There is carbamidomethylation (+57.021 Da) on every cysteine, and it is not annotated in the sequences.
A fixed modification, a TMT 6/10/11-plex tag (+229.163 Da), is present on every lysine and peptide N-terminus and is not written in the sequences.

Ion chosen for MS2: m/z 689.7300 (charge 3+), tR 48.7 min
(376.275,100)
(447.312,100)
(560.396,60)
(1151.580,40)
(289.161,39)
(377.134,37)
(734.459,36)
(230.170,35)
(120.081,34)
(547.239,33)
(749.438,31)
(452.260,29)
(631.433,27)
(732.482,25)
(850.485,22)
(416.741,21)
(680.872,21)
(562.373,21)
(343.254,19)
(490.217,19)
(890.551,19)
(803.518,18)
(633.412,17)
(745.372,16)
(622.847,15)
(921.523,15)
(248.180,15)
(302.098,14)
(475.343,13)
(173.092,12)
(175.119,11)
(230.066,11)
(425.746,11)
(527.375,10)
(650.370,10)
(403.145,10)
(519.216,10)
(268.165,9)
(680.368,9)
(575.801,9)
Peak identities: 173.09 int. TA, 230.17 tag ion, 302.10 int. AN(deam)D, 343.25 b1, 376.28 y1, 403.15 int. TAN(deam)D, 447.31 y2, 560.40 y3, 631.43 y4, 650.37 b4, 732.48 y5, 749.44 b5, 803.52 y6, 850.49 b6, 921.52 b7, 1151.58 b9
Matches:
* LYGSVTAN(deam)DIATAIAK [strong]
Formula: C87[13C]8H157N19[15N]2O29
Monoisotopic mass: 2066.1665 Da
Mass error: +0.8 ppm
Bond coverage: 12 of 15
Organism: Oceanidesulfovibrio marinus
Measured neutral mass: 2066.168 Da
Order taken from the database: Y2-S4, N8-D9

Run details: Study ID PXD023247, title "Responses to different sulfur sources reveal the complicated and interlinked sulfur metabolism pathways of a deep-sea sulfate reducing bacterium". Species sampled: Oceanidesulfovibrio marinus. Sample details: run type: fraction series; strain: CS1; material: cells. The peptides result from digestion with trypsin. Precursors were fragmented using HCD; instrument: Q Exactive Plus.